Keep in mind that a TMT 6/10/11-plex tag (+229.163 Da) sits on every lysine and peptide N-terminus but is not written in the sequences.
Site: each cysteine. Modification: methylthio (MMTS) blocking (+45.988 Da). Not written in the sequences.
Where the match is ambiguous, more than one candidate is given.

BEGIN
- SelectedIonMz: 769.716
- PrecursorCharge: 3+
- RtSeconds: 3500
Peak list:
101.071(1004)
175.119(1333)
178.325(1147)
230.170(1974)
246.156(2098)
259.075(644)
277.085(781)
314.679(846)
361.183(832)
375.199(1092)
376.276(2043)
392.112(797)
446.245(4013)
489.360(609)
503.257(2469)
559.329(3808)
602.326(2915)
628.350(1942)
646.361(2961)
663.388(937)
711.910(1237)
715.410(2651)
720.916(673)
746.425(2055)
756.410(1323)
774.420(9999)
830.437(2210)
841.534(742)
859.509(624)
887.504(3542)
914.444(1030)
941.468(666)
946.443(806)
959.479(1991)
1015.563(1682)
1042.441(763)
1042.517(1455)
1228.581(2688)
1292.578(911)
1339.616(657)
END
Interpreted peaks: y1 175.12, y2 246.16, y3 375.20, y4 503.26, y5 602.33, y6 715.41, y7 830.44, y8 959.48, y11 1292.58, b2 446.25, b3 559.33, b4 646.36, b5 774.42, b6 887.50, b7 1015.56, y8-H2O 941.47, y9-CH4SO 1042.52, y11-CH4SO 1228.58, b4-H2O 628.35, b5-H2O 756.41, a5 746.43, a6 859.51, internal EM(ox)-H2O 259.08, internal EM(ox) 277.09, internal M(ox)ED 392.11, immonium Q 101.07, whole tag 230.17
Candidate: TDISQIQGEM(ox)EDIVQEAR, probability 99%
Mods: oxidation on M10
Elemental formula: C92[13C]4H160N25[15N]O37S
Explained intensity: 83%
Precursor neutral mass: 2306.126 Da
Residues whose order the peaks leave open: T1-D2, G8-M10

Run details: The biological source of the sample is Mus musculus. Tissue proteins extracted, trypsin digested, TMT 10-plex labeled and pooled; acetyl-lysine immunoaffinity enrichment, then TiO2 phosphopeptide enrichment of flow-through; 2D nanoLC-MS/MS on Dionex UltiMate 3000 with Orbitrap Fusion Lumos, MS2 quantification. Sample details: strain: C57BL/6J; material: quadriceps muscle; extract: TiO2 phosphopeptide enrichment (acetyl-lysine flow-through); sex: male; mixed groups: young, aged, aged + Corylin, pooled reference. Digestion enzyme: trypsin. These spectra were measured on Orbitrap Fusion Lumos.